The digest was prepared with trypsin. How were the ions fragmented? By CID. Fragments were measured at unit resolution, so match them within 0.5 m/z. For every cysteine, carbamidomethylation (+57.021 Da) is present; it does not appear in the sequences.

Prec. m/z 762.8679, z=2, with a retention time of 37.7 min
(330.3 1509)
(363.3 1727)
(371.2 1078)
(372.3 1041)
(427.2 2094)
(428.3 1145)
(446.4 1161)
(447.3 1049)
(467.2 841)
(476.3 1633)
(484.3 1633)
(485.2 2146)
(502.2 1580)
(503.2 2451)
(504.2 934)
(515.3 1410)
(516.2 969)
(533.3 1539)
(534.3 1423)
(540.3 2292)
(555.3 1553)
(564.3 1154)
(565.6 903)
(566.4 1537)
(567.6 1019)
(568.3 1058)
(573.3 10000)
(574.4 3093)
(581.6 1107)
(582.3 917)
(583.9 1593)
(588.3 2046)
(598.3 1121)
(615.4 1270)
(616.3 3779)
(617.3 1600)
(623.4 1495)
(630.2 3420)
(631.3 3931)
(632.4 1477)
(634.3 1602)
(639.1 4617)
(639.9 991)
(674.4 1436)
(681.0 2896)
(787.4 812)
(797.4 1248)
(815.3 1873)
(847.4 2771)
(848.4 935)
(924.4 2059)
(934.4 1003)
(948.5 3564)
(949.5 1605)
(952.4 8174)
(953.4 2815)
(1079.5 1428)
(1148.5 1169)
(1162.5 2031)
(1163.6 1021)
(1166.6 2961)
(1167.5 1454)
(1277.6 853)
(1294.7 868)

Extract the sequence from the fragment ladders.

For precursor m/z 762.8679 and charge 2+: neutral mass 1523.721 Da.

y ions, from the C-terminus, starting at water plus a proton (19.018):
y(n) 363.3: +344.3 = unidentified residues
y(n) 476.3: +113.0 = L/I
y(n) 573.3: +97.0 = P
y(n) 847.4: +274.1 = a gap that could be C(+57.02) + N, or H + H
y(n) 948.5: +101.1 = T
y(n) 1079.5: +131.0 = M
y(n) 1166.6: +87.1 = S
y(n) 1294.7: +128.1 = K/Q
Last y -> MH+ (whole peptide): 230.0 = a gap that could be D + D, or E + T, or M + V

In the b series, reading runs from the N-terminus and begins at a proton (1.007):
b(n) 446.4: +445.4 = unidentified residues
b(n) 815.3: +368.9 = unidentified residues
b(n) 952.4: +137.1 = H
b(n) 1162.5: +210.1 = a gap that could be L/I + P
The last b ion falls 344.2 short of MH+ minus water, which corresponds to unidentified residues

b 815.3 plus y 847.4 differs from the neutral mass plus two protons by 137.0 = H

That gives <gap 230.0>(K/Q)SMTHHPL<gap 344.3>; these steps do not settle the rest. Any L could be I.

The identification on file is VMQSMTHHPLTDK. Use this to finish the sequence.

- VM: calculated 230.109, observed 230.0
- TDK: calculated 344.170, observed 344.3
The peptide's calculated mass is 1523.722 Da.

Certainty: 99%
What each peak is:
* 573.3 = y5
* 952.4 = b8
* 948.5 = y8
* 574.4 = y5 iso1
* 1166.6 = y10
* 953.4 = b8 iso1
* 847.4 = y7
* 540.3 = y9^2+
* 924.4 = a8
* 1162.5 = b10
* 815.3 = b7
* 363.3 = y3
* 476.3 = y4
* 949.5 = y8 iso1
* 583.9 = y10^2+
* 555.3 = y5-18
* 1167.5 = y10 iso1
* 1079.5 = y9
* 797.4 = b7-18
* 1148.5 = y10-18
* 446.4 = b4
* 1163.6 = b10 iso1
* 934.4 = b8-18
* 848.4 = y7 iso1
* 1294.7 = y11
* 1277.6 = y11-17
* 787.4 = a7